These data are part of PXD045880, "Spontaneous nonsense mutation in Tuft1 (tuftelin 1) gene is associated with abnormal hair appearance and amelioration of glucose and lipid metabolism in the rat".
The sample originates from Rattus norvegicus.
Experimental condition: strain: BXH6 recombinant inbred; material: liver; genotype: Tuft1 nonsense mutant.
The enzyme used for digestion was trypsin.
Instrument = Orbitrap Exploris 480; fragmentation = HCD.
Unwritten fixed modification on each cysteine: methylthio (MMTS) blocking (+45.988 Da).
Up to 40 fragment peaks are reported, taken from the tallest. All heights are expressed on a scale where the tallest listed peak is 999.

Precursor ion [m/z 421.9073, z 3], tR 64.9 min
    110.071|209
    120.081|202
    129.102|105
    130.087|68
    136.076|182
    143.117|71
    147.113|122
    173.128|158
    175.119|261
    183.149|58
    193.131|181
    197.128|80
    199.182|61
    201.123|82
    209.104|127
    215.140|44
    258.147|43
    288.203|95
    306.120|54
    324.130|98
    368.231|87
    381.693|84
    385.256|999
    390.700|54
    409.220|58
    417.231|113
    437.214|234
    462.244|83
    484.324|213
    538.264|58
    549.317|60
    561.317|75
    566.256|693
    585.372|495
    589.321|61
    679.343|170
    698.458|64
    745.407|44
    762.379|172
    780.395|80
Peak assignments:
- imm. H, 110.071
- TV-CO internal, 173.128
- y1, 175.119
- y3^2+, 193.131
- VP internal, 197.128
- TV internal, 201.123
- b2, 209.104
- IT internal, 215.140
- y2, 288.203
- b3-H2O, 306.120
- b3, 324.130
- y3-NH3, 368.231
- b7-H2O^2+, 381.693
- y3, 385.256
- b7^2+, 390.700
- a4, 409.220
- b4, 437.214
- y4, 484.324
- a5, 538.264
- b5, 566.256
- y5, 585.372
- b6, 679.343
- y6, 698.458
- b7-H2O, 762.379
- b7, 780.395
Candidate sequences:
1. HADLEITVPIR: high
Theoretical neutral mass: 1262.6983 Da
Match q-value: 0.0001
Protein match: Phosphoinositide-3-kinase adaptor protein 1 (Pik3ap1, F1M784)
Protein's organism: Rattus norvegicus
Residues the ladder does not order: H1-A2